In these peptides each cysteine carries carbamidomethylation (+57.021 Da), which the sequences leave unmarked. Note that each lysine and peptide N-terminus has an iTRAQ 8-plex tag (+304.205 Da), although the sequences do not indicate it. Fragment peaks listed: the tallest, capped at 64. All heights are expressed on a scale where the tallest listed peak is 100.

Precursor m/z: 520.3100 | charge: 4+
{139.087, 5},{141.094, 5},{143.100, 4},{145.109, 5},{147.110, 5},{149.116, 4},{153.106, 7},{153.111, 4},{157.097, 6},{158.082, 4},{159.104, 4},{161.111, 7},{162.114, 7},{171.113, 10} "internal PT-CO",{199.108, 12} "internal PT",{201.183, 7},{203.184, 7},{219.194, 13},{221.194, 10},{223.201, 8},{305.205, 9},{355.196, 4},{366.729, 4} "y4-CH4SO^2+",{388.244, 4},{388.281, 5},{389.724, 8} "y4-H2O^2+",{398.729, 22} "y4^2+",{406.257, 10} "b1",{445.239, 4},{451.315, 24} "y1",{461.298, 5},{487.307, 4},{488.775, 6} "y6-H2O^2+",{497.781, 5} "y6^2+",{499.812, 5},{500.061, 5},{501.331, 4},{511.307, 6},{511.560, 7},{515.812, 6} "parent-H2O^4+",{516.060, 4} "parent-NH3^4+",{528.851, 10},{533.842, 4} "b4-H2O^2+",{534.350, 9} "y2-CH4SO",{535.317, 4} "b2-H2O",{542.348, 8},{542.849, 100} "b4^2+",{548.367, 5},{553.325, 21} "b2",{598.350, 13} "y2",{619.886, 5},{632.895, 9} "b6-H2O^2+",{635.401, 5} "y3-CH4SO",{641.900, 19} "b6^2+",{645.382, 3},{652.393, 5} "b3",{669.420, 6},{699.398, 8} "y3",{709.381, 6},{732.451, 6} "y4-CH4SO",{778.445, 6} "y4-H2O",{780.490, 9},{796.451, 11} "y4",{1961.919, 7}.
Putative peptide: TFVKPTPTM(ox)K
How sure: 0.99
Close rivals: nothing close
Mods: oxidation on M9
Elemental formula: C74[13C]21H160N21[15N]3O24S
Calculated monoisotopic mass: 2077.2374 Da
Error: -12.7 ppm
Bonds covered: 8 of 9
Neutral mass: 2077.211 Da

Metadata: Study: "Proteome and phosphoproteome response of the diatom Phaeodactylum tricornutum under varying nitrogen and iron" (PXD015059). organism=Phaeodactylum tricornutum. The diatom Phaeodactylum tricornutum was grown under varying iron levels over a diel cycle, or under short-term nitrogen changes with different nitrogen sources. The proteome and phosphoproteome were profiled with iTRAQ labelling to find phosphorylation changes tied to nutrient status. Conditions of this sample: material: cells; fraction: fraction 3. Acquired on LTQ Orbitrap Velos.